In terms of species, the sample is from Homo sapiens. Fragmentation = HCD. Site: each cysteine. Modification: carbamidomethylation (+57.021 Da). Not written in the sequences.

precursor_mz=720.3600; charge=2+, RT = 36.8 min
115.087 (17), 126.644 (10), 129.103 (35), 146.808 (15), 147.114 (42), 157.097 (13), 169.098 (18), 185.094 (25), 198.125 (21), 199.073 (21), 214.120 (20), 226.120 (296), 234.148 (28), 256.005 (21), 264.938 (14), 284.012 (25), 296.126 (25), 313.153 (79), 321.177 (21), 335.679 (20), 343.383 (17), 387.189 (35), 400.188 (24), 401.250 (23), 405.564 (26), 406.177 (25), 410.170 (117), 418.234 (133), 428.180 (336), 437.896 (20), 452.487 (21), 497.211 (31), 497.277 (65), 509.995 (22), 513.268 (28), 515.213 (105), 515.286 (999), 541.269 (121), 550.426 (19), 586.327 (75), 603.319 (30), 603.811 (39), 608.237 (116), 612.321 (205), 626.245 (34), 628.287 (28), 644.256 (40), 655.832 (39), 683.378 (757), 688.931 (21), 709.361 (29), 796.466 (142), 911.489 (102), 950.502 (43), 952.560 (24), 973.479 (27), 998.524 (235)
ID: (+42.01)-SSPQSDIPAPPSSK
P(correct): 99%
Also possible: -
Modified residues: acetylation on the N-terminus; Elemental formula: C61H98N16O24; Monoisotopic mass: 1438.6940 Da; Explained intensity: 81%; Protein: Neutrophil cytosol factor 2 (NCF2, P19878); Position in protein: 311-324; Organism: Homo sapiens; Neutral mass: 1438.705 Da; Order not fixed by the main ion series: P3-Q4
Fragment ions: 129.103 is y1-H2O | 147.114 is y1 | 157.097 is int. SP-CO | 169.098 is int. PA | 185.094 is int. SP | 198.125 is int. PQ-CO | 199.073 is b2-H2O | 226.120 is int. PQ | 234.148 is y2 | 296.126 is b3-H2O | 313.153 is int. SPQ | 321.177 is y3 | 400.188 is int. SPQS | 418.234 is y4 | 428.180 is int. PQSD | 497.277 is y5-H2O | 515.286 is y5 | 541.269 is int. PQSDI | 586.327 is y6 | 603.319 is y12-H2O++ | 603.811 is y12-NH3++ | 612.321 is y12++ | 626.245 is b6-H2O | 644.256 is b6 | 655.832 is y13++ | 683.378 is y7 | 796.466 is y8 | 911.489 is y9 | 998.524 is y10